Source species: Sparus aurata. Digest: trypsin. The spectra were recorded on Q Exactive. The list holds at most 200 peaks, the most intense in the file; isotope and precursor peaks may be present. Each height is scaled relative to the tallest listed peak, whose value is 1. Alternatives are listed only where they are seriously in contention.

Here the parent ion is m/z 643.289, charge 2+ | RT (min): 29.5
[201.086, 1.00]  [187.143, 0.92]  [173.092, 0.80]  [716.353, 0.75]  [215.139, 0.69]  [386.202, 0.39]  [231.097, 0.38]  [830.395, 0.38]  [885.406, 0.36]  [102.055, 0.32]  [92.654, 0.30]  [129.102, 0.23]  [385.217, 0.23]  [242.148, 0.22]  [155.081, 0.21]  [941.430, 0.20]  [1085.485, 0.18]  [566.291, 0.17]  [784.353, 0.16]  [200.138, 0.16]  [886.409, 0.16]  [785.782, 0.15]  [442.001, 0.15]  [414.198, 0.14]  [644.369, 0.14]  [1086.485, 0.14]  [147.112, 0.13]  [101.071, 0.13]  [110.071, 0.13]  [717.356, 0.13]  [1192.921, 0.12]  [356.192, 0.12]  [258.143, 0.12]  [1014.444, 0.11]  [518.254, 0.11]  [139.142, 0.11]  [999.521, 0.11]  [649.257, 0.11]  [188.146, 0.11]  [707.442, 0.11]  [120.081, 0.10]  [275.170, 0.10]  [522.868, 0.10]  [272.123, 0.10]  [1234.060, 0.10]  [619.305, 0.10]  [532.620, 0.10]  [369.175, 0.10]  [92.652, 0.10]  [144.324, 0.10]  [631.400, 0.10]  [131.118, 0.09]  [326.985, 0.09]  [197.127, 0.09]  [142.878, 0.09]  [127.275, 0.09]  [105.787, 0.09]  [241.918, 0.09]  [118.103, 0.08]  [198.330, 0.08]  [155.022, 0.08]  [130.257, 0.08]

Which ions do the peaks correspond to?
147.112: y1 +K, 275.170: y2 +Q, 566.291: y4 +YQ, 784.353: y5 +W(diox), 885.406: y6 +T, 1014.444: y7 +E, 1085.485: y8 +A, 201.086: b2 +AE, 272.123: b3 +A, 129.102: y1-H2O, 258.143: y2-NH3, 385.217: y3-H2O, 386.202: y3-NH3, 173.092: a2, 101.071: imm. Q, 102.055: imm. E, 886.409: y6 M+1, 1086.485: y8 M+1

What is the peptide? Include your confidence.
AEAETW(diox)YQQK (90%)

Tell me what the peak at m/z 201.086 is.
The ion b2 gives the peak at m/z 201.086; it corresponds to the first 2 residues (AE), charge 1+.

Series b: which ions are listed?
b2 and b3.

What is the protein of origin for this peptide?
Keratin 5 (LOC115584555, A0A671UA90), residues 343 to 352.